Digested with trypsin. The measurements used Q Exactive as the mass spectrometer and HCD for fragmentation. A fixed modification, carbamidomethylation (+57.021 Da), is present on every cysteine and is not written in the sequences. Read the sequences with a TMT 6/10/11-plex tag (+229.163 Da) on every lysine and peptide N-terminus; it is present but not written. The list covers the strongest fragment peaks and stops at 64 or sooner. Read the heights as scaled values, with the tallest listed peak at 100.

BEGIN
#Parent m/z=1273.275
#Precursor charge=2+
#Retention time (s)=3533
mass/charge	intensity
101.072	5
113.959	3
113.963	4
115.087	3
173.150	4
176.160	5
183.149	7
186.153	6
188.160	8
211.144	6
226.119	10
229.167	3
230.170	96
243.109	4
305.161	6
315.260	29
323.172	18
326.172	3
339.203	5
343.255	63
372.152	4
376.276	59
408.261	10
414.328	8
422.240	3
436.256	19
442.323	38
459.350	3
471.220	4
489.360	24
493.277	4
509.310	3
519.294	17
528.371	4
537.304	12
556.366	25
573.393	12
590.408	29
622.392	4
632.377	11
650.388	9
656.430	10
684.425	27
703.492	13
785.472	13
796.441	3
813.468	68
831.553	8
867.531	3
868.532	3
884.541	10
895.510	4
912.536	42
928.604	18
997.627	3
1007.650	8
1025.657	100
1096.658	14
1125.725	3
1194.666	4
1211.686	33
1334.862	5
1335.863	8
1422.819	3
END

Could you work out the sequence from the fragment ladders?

The precursor is at m/z 1273.275, its charge is 2+, and its neutral mass is 2544.535 Da.

y fragments, read from the C-terminus, starting with one water and one proton (19.018):
y1 376.276: +357.258 = K(+229.16)
y2 489.360: +113.084 = L/I
y3 590.408: +101.048 = T
y4 703.492: +113.084 = L/I
y5 831.553: +128.061 = Q
y6 928.604: +97.051 = P
y7 1025.657: +97.053 = P
y(n) 1334.862: +309.205 = a stretch of undetermined residues
The last y ion falls 1210.68 short of MH+, which corresponds to a stretch of undetermined residues

The b ions, taken from the N-terminus, build up from a proton (1.007):
b1 343.255: +342.248 = L/I with the terminal +229.16
b2 442.323: +99.068 = V
b3 556.366: +114.043 = N
b4 684.425: +128.059 = Q
b5 813.468: +129.043 = E
b6 912.536: +99.068 = V
b8 1096.658: +184.122 = a gap that could be A + L/I
b9 1211.686: +115.028 = D

So far the sequence reads LVNQEV(184.122 Da)D(309.205 Da)PPQLTLK, with masses in place of the unread parts. L = Leu or Ile.

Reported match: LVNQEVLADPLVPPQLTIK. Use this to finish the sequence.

LA weighs 184.121, for the gap of 184.122.
PLV weighs 309.205, for the gap of 309.205.
Calculated mass 2544.530 Da; observed 2544.535 Da.

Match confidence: 0.99
Marked peaks:
  376.28 y1 +K
  489.36 y2 +I
  590.41 y3 +T
  703.49 y4 +L
  831.55 y5 +Q
  928.60 y6 +P
  1025.66 y7 +P
  1334.86 y10 +PLV
  343.26 b1 +L
  442.32 b2 +V
  556.37 b3 +N
  684.43 b4 +Q
  813.47 b5 +E
  912.54 b6 +V
  1096.66 b8 +LA
  1211.69 b9 +D
  1007.65 y7-H2O
  796.44 b5-NH3
  895.51 b6-NH3
  1194.67 b9-NH3
  315.26 a1
  414.33 a2
  528.37 a3
  656.43 a4
  785.47 a5
  884.54 a6
  183.15 int. PL-CO
  211.14 int. PL
  226.12 int. PQ
  243.11 int. NQ
  323.17 int. PPQ
  326.17 int. DPL
  339.20 int. PQL
  372.15 int. NQE
  422.24 int. VPPQ
  436.26 int. PPQL
  471.22 int. VNQE
  537.30 int. PPQLT
  632.38 int. PLVPPQ
  650.39 int. PPQLTI
  101.07 imm Q
  230.17 tag ion
  1335.86 y10 iso1